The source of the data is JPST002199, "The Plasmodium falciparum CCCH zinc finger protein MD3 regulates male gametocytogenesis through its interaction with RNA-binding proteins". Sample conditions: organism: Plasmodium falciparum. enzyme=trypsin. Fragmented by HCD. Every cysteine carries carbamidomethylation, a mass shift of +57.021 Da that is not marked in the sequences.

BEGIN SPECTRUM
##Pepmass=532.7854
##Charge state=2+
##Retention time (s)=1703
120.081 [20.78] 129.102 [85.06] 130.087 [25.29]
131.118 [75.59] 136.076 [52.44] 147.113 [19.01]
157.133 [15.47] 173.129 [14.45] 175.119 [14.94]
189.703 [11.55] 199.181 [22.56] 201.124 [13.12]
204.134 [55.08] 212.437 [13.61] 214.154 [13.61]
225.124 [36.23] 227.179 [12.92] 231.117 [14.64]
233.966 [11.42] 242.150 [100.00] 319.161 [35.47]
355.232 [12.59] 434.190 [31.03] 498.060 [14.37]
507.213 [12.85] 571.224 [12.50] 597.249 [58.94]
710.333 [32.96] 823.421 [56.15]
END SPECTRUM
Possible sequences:
- LQILYDDGK - 0.99
Modifications: none; Theoretical neutral mass: 1063.5550 Da; Mass error: +1.2 ppm; Order not shown by the fragments: L1-Q2
Annotation: 129.102 [y1-H2O]; 130.087 [y1-NH3]; 136.076 [Imm-Y]; 147.113 [y1]; 204.134 [y2]; 214.154 [a2]; 225.124 [b2-NH3]; 242.150 [b2]; 319.161 [y3]; 355.232 [b3]; 434.190 [y4]; 507.213 [internal-LYDD]; 597.249 [y5]; 710.333 [y6]; 823.421 [y7]